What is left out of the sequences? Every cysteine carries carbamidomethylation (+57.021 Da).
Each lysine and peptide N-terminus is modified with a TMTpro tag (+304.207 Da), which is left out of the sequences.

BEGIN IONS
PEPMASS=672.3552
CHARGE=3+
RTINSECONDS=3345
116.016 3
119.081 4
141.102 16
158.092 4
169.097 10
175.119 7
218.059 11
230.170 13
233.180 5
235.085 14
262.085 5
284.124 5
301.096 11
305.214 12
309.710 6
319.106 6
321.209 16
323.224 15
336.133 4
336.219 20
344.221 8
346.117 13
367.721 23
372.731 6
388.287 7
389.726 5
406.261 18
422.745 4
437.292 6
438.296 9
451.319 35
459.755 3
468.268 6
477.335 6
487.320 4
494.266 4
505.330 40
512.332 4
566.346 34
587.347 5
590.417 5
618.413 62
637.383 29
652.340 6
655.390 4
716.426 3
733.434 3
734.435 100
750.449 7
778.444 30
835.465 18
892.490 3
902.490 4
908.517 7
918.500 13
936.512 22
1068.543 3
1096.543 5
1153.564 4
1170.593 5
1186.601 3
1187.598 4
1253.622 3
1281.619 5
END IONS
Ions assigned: 451.32 (y1) | 566.35 (y2) | 637.38 (y3) | 734.44 (y4) | 367.72 (y4^2) | 406.26 (b1) | 505.33 (b2) | 618.41 (b3) | 778.44 (b4) | 835.47 (b5) | 936.51 (b6) | 1096.54 (b7) | 1153.56 (b8) | 1281.62 (b9) | 716.43 (y4-H2O) | 422.75 (y5-H2O^2) | 902.49 (y6-NH3) | 487.32 (b2-H2O) | 918.50 (b6-H2O) | 477.34 (a2) | 590.42 (a3) | 750.45 (a4) | 908.52 (a6) | 1068.54 (a7) | 1253.62 (a9) | 141.10 (internal PA-CO) | 169.10 (internal PA) | 218.06 (internal CG) | 262.09 (internal TC) | 284.12 (internal PAD) | 301.10 (internal CGT-H2O) | 319.11 (internal CGT) | 346.12 (internal CGQ) | 305.21 (cleaved tag)
Likeliest peptide: TVLCGTCGQPADK
Assignment confidence: very strong
Chemical formula: C72[13C]14H145N19[15N]4O27S2; Calculated mass: 2014.0473 Da; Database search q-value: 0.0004; From protein: Prelamin-A/C (LMNA, P02545); Position in protein: 585-597; Organism: Homo sapiens; Precursor neutral mass: 2014.044 Da; Residues the ladder does not order: none

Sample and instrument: The sample is from Homo sapiens. Peptides were generated by digestion with trypsin. Peptides were fragmented with HCD and the spectra were recorded on Orbitrap Exploris 480.